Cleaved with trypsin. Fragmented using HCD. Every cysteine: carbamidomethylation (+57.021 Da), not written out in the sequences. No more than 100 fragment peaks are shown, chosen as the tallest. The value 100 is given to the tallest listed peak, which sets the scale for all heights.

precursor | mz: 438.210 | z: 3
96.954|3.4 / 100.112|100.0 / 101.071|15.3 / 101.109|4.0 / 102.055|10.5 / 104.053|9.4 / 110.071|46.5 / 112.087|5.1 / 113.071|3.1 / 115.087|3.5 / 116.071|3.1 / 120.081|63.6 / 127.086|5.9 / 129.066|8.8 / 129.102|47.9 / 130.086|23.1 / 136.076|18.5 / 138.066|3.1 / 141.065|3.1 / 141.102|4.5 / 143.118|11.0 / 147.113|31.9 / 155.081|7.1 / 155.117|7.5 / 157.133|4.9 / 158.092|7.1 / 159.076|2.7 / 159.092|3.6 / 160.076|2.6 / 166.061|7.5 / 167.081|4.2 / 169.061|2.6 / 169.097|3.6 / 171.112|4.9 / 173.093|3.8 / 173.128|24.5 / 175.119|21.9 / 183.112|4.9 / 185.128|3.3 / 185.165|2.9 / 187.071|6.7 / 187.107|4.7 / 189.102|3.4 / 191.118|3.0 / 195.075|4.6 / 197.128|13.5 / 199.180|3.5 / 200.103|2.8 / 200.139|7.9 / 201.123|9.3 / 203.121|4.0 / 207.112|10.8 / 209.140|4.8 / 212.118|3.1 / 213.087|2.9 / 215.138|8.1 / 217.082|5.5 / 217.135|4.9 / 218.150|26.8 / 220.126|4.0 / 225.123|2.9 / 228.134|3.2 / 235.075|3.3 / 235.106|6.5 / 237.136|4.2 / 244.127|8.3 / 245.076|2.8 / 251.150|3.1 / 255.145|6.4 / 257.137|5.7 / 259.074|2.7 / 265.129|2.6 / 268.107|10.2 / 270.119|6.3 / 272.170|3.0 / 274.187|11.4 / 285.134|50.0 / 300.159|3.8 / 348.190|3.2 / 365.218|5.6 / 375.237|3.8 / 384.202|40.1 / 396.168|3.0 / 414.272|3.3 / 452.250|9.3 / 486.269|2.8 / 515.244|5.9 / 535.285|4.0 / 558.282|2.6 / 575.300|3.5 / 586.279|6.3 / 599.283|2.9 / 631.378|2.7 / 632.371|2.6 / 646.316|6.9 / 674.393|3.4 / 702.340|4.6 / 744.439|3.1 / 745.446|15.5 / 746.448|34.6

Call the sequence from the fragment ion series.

The precursor ion (m/z 438.210, charge 3+) has a neutral mass of 1311.608 Da.

y ladder (C-terminus first), start = water + proton (19.018):
y1 147.113: +128.095 = K
y2 218.150: +71.037 = A
y3 365.218: +147.068 = F
y4 452.250: +87.032 = S
y5 599.283: +147.033 = M(+15.99)
End of the y ladder to MH+: 713.33 = a gap, left open

b series, N-terminal end first, starting from the mass of a proton (1.007):
b2 285.134: +284.127 = tentatively F + H, order unknown
b3 384.202: +99.068 = V
b4 515.244: +131.042 = M
b5 586.279: +71.035 = A

Joining the ladders at b 586.279 and y 599.283: 128.06 = Q

So far the sequence reads {284.127}VMAQM(+15.99)SFAK, with masses in place of the unread parts.

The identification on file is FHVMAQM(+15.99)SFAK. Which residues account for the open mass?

Gap 284.127 -> FH (284.127)
The whole peptide comes to 1311.610 Da, against 1311.608 measured.

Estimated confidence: secure
Identified fragments: immonium F 120.08; b2 285.13; y1-H2O 129.10; immonium H 110.07; b3 384.20; y1 147.11; y2 218.15; y1-NH3 130.09; immonium Q 101.07; immonium M 104.05; y4 452.25; y2-NH3 201.12; y2-H2O 200.14; b5 586.28; b4 515.24; a2 257.14; y3 365.22; y3 2+ 183.11; y5-CH4SO 535.29; immonium K 101.11; y3-NH3 348.19; y5 599.28; a5 558.28